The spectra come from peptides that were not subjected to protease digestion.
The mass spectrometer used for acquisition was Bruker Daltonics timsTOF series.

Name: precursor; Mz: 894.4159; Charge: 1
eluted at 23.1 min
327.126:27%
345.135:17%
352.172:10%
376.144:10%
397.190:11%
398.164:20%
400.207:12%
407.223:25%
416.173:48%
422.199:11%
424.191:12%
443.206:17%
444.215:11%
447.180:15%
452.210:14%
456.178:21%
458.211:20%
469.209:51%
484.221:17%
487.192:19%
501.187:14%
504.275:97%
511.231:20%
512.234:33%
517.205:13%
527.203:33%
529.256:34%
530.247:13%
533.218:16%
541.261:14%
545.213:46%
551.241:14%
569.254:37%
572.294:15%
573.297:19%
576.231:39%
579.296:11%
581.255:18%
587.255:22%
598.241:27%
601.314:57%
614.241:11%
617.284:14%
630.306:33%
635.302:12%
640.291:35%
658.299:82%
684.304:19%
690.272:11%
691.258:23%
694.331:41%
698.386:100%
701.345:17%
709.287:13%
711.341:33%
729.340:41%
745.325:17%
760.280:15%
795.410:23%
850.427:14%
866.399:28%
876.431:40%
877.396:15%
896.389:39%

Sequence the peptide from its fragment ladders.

With m/z 894.4159 and charge 1+, the precursor has a neutral mass of 893.409 Da.

y series (read from the C-terminus; start 19.018, water plus a proton):
y(n) 452.210: +433.192 = residues not identified by this step
y(n) 581.255: +129.045 = E
y(n) 694.331: +113.076 = L/I
Subtract the last y ion from the whole peptide (MH+): 200.08 = a gap, perhaps A + E

The b series goes from the N-terminus, and its starting value is a proton (1.007):
b(n) 443.206: +442.199 = residues not identified by this step
b(n) 530.247: +87.041 = S
b(n) 587.255: +57.008 = G
b(n) 658.299: +71.044 = A
b(n) 729.340: +71.041 = A
Last b ion to MH+ minus water: 147.07 = F

So far the sequence reads {200.08}LESGAAF, with masses in place of the unread parts. I and L are not distinguished.

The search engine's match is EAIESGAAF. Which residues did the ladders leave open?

The gap of 200.08 is EA, calculated 200.080.
Total: 893.413 Da calculated, 893.409 Da from the precursor.

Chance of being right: 99%
Ions assigned: 658.299 [b7] | 694.331 [y7] | 729.340 [b8] | 876.431 [prec-H2O] | 569.254 [b6-H2O] | 640.291 [b7-H2O] | 630.306 [a7] | 512.234 [b5-H2O] | 711.341 [b8-H2O] | 587.255 [b6] | 581.255 [y6] | 701.345 [a8] | 443.206 [b4] | 345.135 [int ESGA] | 877.396 [prec-NH3] | 452.210 [y5] | 530.247 [b5]